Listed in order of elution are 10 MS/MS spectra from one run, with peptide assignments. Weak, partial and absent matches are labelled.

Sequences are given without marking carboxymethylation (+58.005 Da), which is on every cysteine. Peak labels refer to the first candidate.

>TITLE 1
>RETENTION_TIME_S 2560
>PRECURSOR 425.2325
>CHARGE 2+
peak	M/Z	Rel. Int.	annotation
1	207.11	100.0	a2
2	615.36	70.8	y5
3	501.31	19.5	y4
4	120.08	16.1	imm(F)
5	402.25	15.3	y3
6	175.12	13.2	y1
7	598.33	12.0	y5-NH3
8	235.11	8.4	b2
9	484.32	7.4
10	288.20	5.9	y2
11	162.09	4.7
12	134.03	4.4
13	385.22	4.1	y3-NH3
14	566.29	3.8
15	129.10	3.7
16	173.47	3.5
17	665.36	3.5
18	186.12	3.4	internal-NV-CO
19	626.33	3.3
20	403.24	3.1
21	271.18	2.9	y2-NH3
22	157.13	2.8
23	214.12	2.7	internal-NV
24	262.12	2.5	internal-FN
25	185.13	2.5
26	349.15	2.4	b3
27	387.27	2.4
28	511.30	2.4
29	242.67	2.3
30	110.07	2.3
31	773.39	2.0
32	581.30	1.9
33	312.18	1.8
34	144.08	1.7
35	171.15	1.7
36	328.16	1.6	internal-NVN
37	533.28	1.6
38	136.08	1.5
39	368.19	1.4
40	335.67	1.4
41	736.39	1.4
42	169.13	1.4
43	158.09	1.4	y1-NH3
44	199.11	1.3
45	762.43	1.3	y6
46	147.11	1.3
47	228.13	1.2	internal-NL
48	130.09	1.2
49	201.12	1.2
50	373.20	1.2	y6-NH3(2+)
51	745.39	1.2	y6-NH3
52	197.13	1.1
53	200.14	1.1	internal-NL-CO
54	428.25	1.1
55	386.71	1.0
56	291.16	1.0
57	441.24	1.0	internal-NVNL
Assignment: SFNVNLR
Probability: 0.99

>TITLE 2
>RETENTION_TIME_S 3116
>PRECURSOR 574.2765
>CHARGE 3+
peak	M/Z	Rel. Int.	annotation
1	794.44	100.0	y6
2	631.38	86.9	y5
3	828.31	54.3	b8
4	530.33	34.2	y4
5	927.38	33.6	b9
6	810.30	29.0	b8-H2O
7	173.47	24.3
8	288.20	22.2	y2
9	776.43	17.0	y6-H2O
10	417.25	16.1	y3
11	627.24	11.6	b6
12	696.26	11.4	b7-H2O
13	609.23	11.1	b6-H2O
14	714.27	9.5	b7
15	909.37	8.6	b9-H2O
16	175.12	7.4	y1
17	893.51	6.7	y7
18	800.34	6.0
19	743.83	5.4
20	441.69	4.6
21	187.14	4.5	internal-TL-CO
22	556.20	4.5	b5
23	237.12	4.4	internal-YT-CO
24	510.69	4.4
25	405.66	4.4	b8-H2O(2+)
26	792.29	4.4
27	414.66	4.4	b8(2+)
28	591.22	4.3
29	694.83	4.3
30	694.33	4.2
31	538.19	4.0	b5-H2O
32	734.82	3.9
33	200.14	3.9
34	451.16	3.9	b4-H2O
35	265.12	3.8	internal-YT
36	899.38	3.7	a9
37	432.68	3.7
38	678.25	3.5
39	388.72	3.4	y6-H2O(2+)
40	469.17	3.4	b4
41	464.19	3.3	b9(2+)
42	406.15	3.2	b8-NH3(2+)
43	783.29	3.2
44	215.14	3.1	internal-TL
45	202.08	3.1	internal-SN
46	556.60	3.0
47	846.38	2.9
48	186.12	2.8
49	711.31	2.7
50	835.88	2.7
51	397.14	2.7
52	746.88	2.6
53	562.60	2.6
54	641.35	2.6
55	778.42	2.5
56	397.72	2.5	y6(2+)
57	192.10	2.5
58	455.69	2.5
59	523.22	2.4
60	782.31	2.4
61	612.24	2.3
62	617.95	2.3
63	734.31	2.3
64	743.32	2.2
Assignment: ESHDSASNVYTLELR
Probability: 0.99

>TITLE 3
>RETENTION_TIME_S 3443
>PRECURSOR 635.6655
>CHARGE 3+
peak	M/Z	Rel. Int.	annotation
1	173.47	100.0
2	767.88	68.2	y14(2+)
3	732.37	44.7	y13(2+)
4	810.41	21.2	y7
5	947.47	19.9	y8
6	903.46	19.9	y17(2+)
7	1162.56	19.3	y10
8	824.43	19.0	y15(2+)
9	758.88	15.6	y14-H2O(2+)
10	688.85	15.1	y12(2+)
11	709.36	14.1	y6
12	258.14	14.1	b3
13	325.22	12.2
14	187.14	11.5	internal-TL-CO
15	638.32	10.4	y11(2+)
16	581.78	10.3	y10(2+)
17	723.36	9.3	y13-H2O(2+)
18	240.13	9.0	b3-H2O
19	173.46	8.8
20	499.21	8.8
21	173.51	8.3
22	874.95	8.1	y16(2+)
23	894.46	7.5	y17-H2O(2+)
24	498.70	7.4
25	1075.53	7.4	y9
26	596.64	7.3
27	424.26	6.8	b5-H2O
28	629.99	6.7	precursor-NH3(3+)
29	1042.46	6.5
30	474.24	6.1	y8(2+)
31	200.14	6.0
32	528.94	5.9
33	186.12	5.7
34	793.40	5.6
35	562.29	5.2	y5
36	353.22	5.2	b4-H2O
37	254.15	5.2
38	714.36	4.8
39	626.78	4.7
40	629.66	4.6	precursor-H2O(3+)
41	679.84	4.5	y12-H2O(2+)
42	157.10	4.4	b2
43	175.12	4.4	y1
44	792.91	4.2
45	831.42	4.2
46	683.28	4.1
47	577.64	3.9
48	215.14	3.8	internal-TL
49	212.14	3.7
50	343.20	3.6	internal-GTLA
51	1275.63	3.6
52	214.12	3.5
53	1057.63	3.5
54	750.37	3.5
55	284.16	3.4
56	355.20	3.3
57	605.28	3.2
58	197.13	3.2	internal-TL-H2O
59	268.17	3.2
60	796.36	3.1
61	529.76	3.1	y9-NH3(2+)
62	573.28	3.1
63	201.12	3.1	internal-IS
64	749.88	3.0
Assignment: VGTLASTISQHTFQATSR
Probability: 0.99

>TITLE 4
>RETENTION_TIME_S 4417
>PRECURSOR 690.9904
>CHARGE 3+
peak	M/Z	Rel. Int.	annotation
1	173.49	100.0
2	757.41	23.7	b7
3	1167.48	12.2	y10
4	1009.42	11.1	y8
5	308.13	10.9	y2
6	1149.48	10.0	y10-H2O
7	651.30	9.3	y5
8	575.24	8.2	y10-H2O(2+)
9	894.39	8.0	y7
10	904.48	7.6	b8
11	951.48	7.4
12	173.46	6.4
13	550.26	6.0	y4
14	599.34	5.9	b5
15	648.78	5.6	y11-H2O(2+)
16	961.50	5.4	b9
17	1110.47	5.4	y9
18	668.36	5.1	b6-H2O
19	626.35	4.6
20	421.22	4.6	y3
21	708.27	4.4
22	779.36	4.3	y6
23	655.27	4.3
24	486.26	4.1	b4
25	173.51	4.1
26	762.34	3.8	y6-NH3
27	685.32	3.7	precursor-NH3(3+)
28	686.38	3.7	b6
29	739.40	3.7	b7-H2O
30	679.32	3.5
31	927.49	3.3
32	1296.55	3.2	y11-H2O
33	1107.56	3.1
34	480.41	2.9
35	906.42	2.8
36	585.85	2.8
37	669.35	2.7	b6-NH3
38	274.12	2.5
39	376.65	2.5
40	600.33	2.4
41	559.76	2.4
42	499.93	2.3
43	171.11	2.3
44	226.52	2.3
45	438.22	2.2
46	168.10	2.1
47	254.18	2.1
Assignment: KEDLISAFGTDDQTEICK
Probability: 0.99

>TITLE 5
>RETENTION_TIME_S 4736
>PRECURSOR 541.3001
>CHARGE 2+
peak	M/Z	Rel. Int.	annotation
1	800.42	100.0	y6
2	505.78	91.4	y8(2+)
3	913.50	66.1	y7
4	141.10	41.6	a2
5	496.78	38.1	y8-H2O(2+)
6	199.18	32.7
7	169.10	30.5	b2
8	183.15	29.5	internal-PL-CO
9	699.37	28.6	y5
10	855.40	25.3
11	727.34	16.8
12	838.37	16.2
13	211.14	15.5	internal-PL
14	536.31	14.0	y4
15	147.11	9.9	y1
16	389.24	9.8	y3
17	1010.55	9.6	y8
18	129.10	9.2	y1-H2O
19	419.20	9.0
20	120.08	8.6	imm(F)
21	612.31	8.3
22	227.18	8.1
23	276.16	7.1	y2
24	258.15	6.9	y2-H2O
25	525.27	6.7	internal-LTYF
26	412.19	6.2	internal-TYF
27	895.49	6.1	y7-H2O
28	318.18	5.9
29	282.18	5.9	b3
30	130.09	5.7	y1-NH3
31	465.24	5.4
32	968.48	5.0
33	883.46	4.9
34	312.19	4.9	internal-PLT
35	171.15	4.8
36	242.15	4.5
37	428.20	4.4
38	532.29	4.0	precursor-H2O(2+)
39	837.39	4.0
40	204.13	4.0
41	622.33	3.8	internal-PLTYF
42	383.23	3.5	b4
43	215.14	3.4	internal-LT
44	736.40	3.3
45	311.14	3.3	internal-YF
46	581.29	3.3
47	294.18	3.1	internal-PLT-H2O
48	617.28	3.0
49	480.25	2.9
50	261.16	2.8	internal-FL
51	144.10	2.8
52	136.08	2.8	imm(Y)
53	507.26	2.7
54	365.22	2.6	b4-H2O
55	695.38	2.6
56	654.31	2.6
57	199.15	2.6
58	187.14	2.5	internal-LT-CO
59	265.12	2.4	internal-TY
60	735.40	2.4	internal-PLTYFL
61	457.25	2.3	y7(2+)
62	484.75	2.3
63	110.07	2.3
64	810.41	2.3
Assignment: APLTYFLEK
Probability: 0.99

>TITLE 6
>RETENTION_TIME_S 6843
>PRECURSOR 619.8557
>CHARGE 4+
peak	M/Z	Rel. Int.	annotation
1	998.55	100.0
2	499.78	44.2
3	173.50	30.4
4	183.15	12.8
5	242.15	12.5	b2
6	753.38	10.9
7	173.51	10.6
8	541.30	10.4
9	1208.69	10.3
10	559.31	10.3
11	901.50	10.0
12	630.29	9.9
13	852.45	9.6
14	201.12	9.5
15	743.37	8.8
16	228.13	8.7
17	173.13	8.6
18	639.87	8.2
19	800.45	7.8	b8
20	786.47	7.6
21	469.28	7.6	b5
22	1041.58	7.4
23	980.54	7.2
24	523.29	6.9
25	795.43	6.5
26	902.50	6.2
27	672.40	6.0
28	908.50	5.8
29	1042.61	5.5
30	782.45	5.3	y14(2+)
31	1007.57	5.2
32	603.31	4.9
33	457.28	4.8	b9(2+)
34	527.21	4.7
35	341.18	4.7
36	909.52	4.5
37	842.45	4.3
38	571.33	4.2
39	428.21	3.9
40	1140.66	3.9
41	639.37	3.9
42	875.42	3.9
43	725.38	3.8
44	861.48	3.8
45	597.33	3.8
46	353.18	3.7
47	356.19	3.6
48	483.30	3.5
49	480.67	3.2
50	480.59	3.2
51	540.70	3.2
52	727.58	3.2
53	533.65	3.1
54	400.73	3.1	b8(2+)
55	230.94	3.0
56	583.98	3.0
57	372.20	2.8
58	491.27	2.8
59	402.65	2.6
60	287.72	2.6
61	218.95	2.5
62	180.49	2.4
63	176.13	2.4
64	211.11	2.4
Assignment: LQGLGHPPLHRLRSSSLPGVQAR
Probability: 0.60
Close rivals: other (0.40)

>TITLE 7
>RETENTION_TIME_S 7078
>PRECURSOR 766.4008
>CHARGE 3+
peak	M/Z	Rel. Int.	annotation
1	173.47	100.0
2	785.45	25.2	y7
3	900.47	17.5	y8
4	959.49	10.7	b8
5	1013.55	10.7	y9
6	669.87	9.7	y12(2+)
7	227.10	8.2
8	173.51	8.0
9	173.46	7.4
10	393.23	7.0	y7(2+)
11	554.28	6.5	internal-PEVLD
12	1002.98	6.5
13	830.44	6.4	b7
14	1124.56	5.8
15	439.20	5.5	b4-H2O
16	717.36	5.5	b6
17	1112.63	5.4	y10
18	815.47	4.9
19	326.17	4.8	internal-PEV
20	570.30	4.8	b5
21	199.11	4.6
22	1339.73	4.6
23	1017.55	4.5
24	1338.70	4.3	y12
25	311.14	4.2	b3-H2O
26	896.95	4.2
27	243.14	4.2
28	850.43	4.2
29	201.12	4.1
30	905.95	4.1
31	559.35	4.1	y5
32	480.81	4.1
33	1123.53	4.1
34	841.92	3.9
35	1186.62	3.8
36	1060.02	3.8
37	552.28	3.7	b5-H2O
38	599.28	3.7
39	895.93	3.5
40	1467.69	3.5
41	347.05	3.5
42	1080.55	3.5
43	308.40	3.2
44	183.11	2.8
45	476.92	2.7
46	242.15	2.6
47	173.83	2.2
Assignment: EAQQLFLEPEVLDPEAVELK
Probability: 0.90

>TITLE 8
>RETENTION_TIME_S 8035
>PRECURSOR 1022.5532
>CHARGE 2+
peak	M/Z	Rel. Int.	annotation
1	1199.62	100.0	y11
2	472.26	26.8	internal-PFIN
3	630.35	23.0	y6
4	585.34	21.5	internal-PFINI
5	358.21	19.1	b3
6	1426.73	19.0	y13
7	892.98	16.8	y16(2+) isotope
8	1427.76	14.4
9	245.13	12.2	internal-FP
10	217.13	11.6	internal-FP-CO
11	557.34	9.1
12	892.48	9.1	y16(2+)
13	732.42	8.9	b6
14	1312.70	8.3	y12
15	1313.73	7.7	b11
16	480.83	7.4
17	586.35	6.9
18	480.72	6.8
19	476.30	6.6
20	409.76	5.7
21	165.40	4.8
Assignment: LFPFINIPEELTPVATDK
Probability: 0.90

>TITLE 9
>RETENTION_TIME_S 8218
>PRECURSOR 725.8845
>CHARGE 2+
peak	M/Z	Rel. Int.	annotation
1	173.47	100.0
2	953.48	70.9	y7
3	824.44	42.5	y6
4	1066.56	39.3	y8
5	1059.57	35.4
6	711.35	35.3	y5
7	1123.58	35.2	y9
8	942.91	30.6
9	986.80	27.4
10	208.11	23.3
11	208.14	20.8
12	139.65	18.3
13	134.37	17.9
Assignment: LDVGLELEM[+15.9949]LFR
Probability: 0.90

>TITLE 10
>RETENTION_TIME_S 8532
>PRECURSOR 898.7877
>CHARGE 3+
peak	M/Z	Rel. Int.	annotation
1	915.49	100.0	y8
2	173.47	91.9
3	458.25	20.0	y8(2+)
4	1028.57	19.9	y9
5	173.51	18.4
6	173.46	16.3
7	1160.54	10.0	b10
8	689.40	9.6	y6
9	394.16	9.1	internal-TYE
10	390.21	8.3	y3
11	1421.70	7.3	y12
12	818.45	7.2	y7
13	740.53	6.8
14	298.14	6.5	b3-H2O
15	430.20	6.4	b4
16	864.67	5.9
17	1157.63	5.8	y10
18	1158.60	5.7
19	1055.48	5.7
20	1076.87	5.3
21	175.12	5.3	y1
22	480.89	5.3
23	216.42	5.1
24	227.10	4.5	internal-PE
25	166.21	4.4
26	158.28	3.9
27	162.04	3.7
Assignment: DTVNPLYDEILTYEIPESVLSQR
Probability: 0.90

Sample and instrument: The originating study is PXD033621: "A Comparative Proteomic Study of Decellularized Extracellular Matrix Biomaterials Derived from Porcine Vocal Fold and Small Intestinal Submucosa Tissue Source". The sample comes from Sus scrofa. The sample: material: vocal fold; treatment: decellularized. Digestion: trypsin. The measurements were made on Orbitrap Fusion.